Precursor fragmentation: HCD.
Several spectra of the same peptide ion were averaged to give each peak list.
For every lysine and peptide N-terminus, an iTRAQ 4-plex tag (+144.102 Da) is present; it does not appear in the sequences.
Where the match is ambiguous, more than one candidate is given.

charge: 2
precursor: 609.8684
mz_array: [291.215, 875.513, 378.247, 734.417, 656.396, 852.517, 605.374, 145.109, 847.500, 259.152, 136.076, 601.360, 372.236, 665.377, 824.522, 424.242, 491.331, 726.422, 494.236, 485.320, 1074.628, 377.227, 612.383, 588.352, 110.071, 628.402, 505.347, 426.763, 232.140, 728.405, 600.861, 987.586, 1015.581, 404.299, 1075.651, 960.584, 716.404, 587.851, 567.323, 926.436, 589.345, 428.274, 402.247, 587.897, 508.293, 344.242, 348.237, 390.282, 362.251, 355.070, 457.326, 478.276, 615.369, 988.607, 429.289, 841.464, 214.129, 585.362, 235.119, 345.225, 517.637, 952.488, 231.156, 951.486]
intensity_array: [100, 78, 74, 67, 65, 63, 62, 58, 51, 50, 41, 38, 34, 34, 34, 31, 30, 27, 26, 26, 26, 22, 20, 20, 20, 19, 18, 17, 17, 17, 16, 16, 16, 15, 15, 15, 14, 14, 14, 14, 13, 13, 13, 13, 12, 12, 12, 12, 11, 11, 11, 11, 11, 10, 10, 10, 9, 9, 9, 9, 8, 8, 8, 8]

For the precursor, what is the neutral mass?
That works out to 1217.722 Da: (m/z − 1.00728) × 2.

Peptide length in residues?
The peptide has 8 residues.

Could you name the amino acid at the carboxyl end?
K (lysine).

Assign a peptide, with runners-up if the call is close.
NIIENLSK
Reliability: 99%

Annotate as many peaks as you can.
145.11 is intact tag, 231.16 is a1, 259.15 is b1, 291.22 is y1, 344.24 is a2, 372.24 is b2, 378.25 is y2, 457.33 is a3, 485.32 is b3, 491.33 is y3, 588.35 is y4-NH3, 600.86 is precursor-H2O²⁺, 601.36 is precursor-NH3²⁺, 605.37 is y4, 716.40 is y5-H2O, 728.41 is b5, 734.42 is y5, 847.50 is y6, 960.58 is y7

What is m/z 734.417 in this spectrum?
m/z 734.417 corresponds to y5, i.e. the last 5 residues (ENLSK), charge 1+.

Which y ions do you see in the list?
y1, y2, y3, y4, y5, y6 and y7.

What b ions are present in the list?
b1, b2, b3 and b5.